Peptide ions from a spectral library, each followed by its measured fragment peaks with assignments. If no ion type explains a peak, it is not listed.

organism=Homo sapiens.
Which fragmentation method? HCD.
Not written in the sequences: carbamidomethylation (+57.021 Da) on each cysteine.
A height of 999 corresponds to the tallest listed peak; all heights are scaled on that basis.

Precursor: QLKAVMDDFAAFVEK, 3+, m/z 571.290
- 120.081,999 <F immonium>
- 129.103,332 <y1-18>
- 130.087,46 <y1-17>
- 147.113,108 <y1>
- 191.118,95 <internal-FA-28>
- 201.124,22 <internal-VE-28>
- 214.156,55 <a2>
- 219.113,149 <internal-FA>
- 219.149,77 <internal-FV-28>
- 224.140,38 <b2-18>
- 229.119,59 <internal-VE>
- 231.061,56 <internal-DD>
- 235.107,96 <internal-DF-28>
- 242.150,39 <b2>
- 247.075,50 <internal-MD>
- 247.144,53 <internal-FV>
- 258.145,219 <y2-18>
- 263.103,39 <internal-DF>
- 276.156,226 <y2>
- 290.151,204 <internal-FAA>
- 318.182,74 <internal-AFV>
- 334.139,42 <internal-DFA>
- 362.102,55 <internal-MDD>
- 375.224,193 <y3>
- 389.217,55 <internal-AAFV>
- 423.272,49 <b4-18>
- 424.255,110 <b4-17>
- 442.220,46 <b8-18^2+>
- 447.225,38 <internal-AFVE>
- 522.289,211 <y4>
- 523.328,200 <b5-17>
- 540.353,51 <b5>
- 593.330,400 <y5>
- 654.358,65 <b6-17>
- 664.368,373 <y6>
- 769.394,50 <b7-17>
- 811.434,81 <y7>
- 883.439,63 <b8-18>
- 884.423,145 <b8-17>
- 901.453,135 <b8>
- 926.466,52 <y8>
- 1041.485,61 <y9>
Reliability: high

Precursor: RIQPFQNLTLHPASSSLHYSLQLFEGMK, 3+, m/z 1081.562
- 110.072,397 <H immonium>
- 129.102,105 <y1-18>
- 130.086,66 <y1-17>
- 335.175,342 <y3>
- 398.251,268 <b3>
- 464.217,218 <y4>
- 540.801,122 <b9-18^2+>
- 549.807,120 <b9^2+>
- 597.343,64 <b10-18^2+>
- 611.284,255 <y5>
- 674.877,345 <b11^2+>
- 724.377,174 <y6>
- 770.433,144 <b6>
- 802.438,60 <b14^2+>
- 852.432,64 <y7>
- 880.460,61 <b16-18^2+>
- 880.964,118 <b16-17^2+>
- 884.477,140 <b7>
- 937.007,170 <b17-18^2+>
- 946.013,68 <b17^2+>
- 946.510,119 <b17^2+ isotope>
- 947.967,258 <y17^2+>
- 948.477,485 <y8-17>
- 1014.541,139 <b18^2+>
- 1015.042,193 <b18^2+ isotope>
- 1052.547,364 <y9>
- 1075.890,166 <precursor-17^3+>
- 1096.068,119 <b19^2+>
- 1098.594,262 <b9>
- 1130.577,63 <b20-18^2+>
- 1131.070,96 <b20-17^2+>
- 1183.695,377 <a10>
- 1194.669,129 <b10-17>
- 1211.689,938 <b10>
- 1215.603,352 <y10>
- 1260.174,109 <b22^2+>
- 1348.747,999 <b11>
- 1352.660,304 <y11>
- 1454.753,64 <b25^2+>
- 1465.768,55 <y12>
- 1726.874,58 <y15>
- 1894.951,198 <y17>
- 1895.963,255 <y17 isotope>
Reliability: very high

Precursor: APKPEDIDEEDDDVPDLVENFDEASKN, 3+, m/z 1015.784
- 102.056,84 <E immonium>
- 120.081,77 <F immonium>
- 133.061,67 <y1>
- 169.097,88 <b2>
- 185.092,99 <internal-PD-28>
- 201.124,120 <internal-DI-28>
- 213.087,597 <internal-PD>
- 216.135,241 <internal-SK>
- 226.155,294 <internal-PK>
- 229.119,79 <internal-DI>
- 231.061,74 <internal-DD>
- 245.077,160 <internal-ED>
- 261.156,201 <y2>
- 297.193,139 <b3>
- 326.172,618 <internal-PDL>
- 342.130,90 <internal-PED>
- 346.089,124 <internal-DDD>
- 348.188,263 <y3>
- 374.120,81 <internal-DEE>
- 419.225,193 <y4>
- 425.240,218 <internal-VPDL>
- 548.267,153 <y5>
- 554.283,157 <internal-PDLVE>
- 570.241,78 <internal-PEDID>
- 638.317,114 <b6>
- 663.296,200 <y6>
- 668.327,80 <internal-PDLVEN>
- 677.785,91 <b12^2+>
- 726.294,78 <b13-18^2+>
- 730.835,117 <y13-17^2+>
- 735.301,463 <b13^2+>
- 739.345,663 <y13^2+>
- 751.398,210 <b7>
- 784.832,94 <b14^2+>
- 810.365,153 <y7>
- 866.426,192 <b8>
- 924.408,369 <y8>
- 995.469,180 <b9>
- 1035.440,119 <y9-18>
- 1036.429,96 <y9-17>
- 1053.450,590 <y9>
- 1124.513,111 <b10>
- 1152.519,397 <y10>
- 1265.605,159 <y11>
- 1380.636,101 <y12>
- 1460.664,145 <y13-17>
- 1469.594,404 <b13>
- 1477.683,999 <y13>
- 1550.657,75 <b14-18>
- 1568.663,684 <b14>
Reliability: very high